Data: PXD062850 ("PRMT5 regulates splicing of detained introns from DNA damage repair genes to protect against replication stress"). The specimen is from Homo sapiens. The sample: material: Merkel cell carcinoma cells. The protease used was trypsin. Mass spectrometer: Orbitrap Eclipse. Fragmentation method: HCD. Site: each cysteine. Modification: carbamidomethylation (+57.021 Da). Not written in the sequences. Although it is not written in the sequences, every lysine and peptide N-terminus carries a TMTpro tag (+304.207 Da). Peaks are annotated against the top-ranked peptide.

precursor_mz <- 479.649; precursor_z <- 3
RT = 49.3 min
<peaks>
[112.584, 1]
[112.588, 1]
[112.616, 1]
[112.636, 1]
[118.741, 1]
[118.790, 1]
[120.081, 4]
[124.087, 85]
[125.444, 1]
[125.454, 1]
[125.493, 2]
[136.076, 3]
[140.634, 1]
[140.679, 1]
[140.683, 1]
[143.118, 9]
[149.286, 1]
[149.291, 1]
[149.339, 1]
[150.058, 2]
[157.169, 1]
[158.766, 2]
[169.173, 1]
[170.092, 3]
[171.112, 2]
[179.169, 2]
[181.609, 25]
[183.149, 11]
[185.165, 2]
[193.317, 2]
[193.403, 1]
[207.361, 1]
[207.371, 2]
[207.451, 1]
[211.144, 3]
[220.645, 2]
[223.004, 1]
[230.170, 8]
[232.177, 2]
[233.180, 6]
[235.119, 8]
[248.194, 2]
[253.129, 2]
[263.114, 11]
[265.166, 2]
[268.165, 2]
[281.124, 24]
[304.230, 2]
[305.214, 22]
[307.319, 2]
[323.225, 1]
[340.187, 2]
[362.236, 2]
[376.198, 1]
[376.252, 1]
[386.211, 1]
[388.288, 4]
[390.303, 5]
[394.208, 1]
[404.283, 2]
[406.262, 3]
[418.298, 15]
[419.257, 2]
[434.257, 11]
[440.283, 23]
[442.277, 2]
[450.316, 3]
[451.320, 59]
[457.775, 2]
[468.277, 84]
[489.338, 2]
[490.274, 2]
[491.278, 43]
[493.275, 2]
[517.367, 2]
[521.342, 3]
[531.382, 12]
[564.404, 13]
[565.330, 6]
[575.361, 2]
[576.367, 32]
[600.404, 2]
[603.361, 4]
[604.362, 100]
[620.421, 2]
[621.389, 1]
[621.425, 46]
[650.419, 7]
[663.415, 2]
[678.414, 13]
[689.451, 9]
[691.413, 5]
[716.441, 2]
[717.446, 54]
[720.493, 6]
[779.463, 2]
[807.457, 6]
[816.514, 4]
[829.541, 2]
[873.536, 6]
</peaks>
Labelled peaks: 451.32 (y1); 564.40 (y2); 621.43 (y3); 720.49 (y4); 434.26 (b1); 491.28 (b2); 604.36 (b3); 717.45 (b4); 816.51 (b5); 873.54 (b6); 406.26 (a1); 576.37 (a3); 689.45 (a4); 143.12 (GL-CO internal); 171.11 (GL internal); 305.21 (whole tag)
Rank 1: EGLLVGLK, probability 99%
Elemental formula: C54[13C]14H119N11[15N]4O17; Calculated mass: 1435.9259 Da; Share of listed intensity explained: 47%; Cleavages seen: 7 of 7; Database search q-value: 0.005; Precursor neutral mass: 1435.925 Da